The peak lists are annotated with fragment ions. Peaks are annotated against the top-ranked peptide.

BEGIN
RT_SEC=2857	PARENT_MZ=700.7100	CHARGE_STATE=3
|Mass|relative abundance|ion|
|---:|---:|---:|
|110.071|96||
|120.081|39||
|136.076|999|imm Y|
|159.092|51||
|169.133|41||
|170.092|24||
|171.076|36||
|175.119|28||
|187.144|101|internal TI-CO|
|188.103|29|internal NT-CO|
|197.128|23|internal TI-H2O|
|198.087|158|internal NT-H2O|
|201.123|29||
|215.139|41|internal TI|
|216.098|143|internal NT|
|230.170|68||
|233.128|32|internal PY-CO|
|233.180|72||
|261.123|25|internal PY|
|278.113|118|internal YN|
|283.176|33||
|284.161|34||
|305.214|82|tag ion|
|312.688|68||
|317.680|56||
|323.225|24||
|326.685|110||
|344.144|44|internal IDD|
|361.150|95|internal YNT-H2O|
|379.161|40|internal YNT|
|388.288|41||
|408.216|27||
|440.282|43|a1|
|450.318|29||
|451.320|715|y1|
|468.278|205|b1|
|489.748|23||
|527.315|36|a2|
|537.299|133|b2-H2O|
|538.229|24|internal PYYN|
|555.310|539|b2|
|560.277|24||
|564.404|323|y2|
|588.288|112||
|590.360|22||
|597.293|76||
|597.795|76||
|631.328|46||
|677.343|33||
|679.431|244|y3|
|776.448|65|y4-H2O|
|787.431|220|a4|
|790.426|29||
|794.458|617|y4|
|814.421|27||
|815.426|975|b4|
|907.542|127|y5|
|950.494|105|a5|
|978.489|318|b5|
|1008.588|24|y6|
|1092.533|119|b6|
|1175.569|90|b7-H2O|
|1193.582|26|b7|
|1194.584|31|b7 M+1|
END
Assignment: [TMTpro]-YSPYYNTIDDLK[TMTpro]
Confidence: near certain
Could also be: nothing close
PTMs: a TMTpro tag on the N-terminus and a TMTpro tag on K12; Chemical formula: C85[13C]14H148N16[15N]4O29; Intensity explained: 83%; Backbone bonds with an ion: 10 of 11; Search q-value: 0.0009; From protein: Keratin, type I cytoskeletal 9 (KRT9, P35527); Residues: 201-212; Protein's organism: Homo sapiens; Observed mass: 2099.108 Da

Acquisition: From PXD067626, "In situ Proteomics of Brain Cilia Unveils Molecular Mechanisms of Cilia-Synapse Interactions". Species: Mus musculus. The sample: extract: streptavidin-enriched biotinylated proteins; fraction: fraction 4. The protease here was trypsin. Fragmented using HCD.